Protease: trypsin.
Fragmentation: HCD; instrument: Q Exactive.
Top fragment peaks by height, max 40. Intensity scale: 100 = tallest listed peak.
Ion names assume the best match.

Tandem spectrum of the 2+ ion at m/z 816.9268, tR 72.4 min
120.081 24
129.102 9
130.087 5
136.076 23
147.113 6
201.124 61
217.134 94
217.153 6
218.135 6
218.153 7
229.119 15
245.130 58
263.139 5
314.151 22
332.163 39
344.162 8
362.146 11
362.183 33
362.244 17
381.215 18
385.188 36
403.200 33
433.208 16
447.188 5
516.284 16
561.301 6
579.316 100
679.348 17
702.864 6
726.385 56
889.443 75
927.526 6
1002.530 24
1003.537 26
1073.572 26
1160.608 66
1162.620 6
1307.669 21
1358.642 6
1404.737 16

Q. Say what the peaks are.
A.
147.11 → y(1)
218.15 → y(2)
381.22 → y(3)
579.32 → y(5)
726.39 → y(6)
889.44 → y(7)
1002.53 → y(8)
1073.57 → y(9)
1160.61 → y(10)
1307.67 → y(11)
1404.74 → y(12)
702.86 → y(12)^2
229.12 → b(2)
129.10 → y(1)-H2O
130.09 → y(1)-NH3
561.30 → y(5)-H2O
201.12 → a(2)
217.13 → PF-CO internal
245.13 → PF internal
314.15 → PFS-H2O internal
332.16 → PFS internal
403.20 → PFSA internal
433.21 → PTYA internal
516.28 → PFSAI internal
679.35 → PFSAIY internal
120.08 → F immonium
136.08 → Y immonium
1003.54 → y(8) M+1

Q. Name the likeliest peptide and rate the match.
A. DIPFSAIYFPTYAK
Confidence: 0.99
Not ruled out: none found

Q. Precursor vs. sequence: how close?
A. Using the theoretical m/z of 816.9190, one obtains an error of +9.5 ppm.